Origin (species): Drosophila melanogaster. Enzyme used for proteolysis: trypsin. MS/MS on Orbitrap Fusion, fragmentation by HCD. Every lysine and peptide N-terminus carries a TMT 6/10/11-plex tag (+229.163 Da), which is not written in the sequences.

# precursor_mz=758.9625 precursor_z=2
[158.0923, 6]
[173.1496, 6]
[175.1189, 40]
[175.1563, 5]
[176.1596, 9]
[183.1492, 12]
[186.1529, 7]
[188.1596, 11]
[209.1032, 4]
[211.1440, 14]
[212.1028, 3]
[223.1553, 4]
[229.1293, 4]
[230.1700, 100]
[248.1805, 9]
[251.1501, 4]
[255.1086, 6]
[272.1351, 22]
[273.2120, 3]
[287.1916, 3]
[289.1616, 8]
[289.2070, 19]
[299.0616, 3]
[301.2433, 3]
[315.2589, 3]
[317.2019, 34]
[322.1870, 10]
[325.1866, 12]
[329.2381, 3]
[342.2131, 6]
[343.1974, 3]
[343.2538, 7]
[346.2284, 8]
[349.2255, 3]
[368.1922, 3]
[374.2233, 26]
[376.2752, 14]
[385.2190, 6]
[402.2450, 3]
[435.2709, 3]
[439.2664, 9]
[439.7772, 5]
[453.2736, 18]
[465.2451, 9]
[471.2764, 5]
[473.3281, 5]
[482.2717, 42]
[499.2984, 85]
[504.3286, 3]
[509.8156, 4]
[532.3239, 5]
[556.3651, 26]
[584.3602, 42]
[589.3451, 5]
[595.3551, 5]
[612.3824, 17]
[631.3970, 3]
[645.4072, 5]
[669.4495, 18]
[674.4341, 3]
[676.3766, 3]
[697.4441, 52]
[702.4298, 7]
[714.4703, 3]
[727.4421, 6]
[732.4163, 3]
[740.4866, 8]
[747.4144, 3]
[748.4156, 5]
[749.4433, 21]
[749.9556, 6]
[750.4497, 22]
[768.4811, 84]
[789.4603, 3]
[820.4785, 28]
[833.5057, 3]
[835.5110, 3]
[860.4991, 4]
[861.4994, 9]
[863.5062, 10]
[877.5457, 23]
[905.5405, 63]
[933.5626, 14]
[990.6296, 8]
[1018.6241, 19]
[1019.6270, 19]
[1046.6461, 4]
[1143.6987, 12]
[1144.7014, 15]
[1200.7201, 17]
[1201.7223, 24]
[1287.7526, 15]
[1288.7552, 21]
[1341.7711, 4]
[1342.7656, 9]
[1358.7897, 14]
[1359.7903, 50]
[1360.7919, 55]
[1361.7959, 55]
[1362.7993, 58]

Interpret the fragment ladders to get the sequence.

For precursor m/z 758.9625 and charge 2+: neutral mass 1515.910 Da.

From a start of water plus a proton (19.018), the y ions read from the C-terminal end:
y1 175.1189: +156.1011 = R
y2 289.1616: +114.0427 = N
y3 402.2450: +113.0834 = L/I
y4 499.2984: +97.0534 = P
y5 612.3824: +113.0840 = L/I
y6 749.4433: +137.0609 = H
y7 820.4785: +71.0352 = A
y8 933.5626: +113.0841 = L/I
y9 1046.6461: +113.0835 = L/I
y10 1143.6987: +97.0526 = P
y11 1200.7201: +57.0214 = G
Spacing between the final y ion and MH+: 316.20 = S with the terminal +229.16

b-ion ladder, read starting at the N-terminus, from a single proton (1.007):
b1 317.2019: +316.1946 = S with the terminal +229.16
b2 374.2233: +57.0214 = G
b3 471.2764: +97.0531 = P
b4 584.3602: +113.0838 = L/I
b5 697.4441: +113.0839 = L/I
b6 768.4811: +71.0370 = A
b7 905.5405: +137.0594 = H
b8 1018.6241: +113.0836 = L/I

Answer: the peptide is SGPLLAHIPLNR, with calculated mass 1515.909 Da. Telling L from I takes more than these masses.

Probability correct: 0.99
Annotation: {"y(1)": 175.1189, "y(2)": 289.1616, "y(3)": 402.2450, "y(4)": 499.2984, "y(5)": 612.3824, "y(6)": 749.4433, "y(7)": 820.4785, "y(8)": 933.5626, "y(9)": 1046.6461, "y(10)": 1143.6987, "y(11)": 1200.7201, "b(1)": 317.2019, "b(2)": 374.2233, "b(3)": 471.2764, "b(4)": 584.3602, "b(5)": 697.4441, "b(6)": 768.4811, "b(7)": 905.5405, "b(7)++": 453.2736, "b(8)": 1018.6241, "b(8)++": 509.8156, "y(1)-NH3": 158.0923, "y(2)-NH3": 272.1351, "y(3)-NH3": 385.2190, "y(4)-NH3": 482.2717, "y(5)-NH3": 595.3551, "y(6)-NH3": 732.4163, "a(1)": 289.2070, "a(2)": 346.2284, "a(4)": 556.3651, "a(5)": 669.4495, "a(6)": 740.4866, "a(7)": 877.5457, "a(8)": 990.6296, "precursor-H2O++": 749.9556, "precursor-NH3++": 750.4497, "int PL-CO": 183.1492, "int AH": 209.1032, "int PL": 211.1440, "int HI-CO": 223.1553, "int HI": 251.1501, "int LAH": 322.1870, "int PLN": 325.1866, "int LLAH": 435.2709, "int PLLAH": 532.3239, "int PLLAHI": 645.4072, "intact tag": 230.1700, "b(8) isotope": 1019.6270, "y(10) isotope": 1144.7014, "y(11) isotope": 1201.7223}